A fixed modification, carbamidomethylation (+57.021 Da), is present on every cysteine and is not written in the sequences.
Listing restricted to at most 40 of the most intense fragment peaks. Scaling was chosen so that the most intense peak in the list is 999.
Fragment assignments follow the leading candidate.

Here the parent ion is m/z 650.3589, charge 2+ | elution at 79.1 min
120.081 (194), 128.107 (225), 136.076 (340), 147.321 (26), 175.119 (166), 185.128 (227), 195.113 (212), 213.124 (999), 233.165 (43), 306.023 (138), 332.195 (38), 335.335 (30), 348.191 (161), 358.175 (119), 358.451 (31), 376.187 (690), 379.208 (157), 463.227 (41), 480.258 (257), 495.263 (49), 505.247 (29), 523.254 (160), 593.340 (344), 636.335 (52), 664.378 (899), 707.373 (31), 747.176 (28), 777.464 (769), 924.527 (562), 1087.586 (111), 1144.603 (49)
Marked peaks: {"y1 +R": 175.12, "y3 +GF": 379.21, "y4 +T": 480.26, "y5 +L": 593.34, "y6 +A": 664.38, "y7 +L": 777.46, "y8 +F": 924.53, "y9 +Y": 1087.59, "y10 +G": 1144.60, "b2 +[Acetyl]-LG": 213.12, "b3 +Y": 376.19, "b4 +F": 523.25, "b5 +L": 636.34, "b6 +A": 707.37, "y4-NH3": 463.23, "b2-H2O": 195.11, "b3-H2O": 358.18, "b4-H2O": 505.25, "a1": 128.11, "a2": 185.13, "a3": 348.19, "a4": 495.26, "FLA internal": 332.20, "imm. F": 120.08, "imm. Y": 136.08}
Potential peptides:
1) [Acetyl]-LGYFLALTGFR - 0.90
Modified residues: acetylation on the N-terminus
Elemental formula: C64H94N14O15
Monoisotopic mass: 1298.7023 Da
Precursor mass error: +0.7 ppm
Backbone bonds with an ion: 9 of 10
Order not fixed by the main ion series: G9-F10

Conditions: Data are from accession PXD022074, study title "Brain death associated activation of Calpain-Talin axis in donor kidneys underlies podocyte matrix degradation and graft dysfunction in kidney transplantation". Sample: Homo sapiens. Recorded for this sample: run type: fraction series; material: kidney cortex biopsy, pooled; fraction: gel slice 16. enzyme=trypsin. Acquired on Q Exactive HF.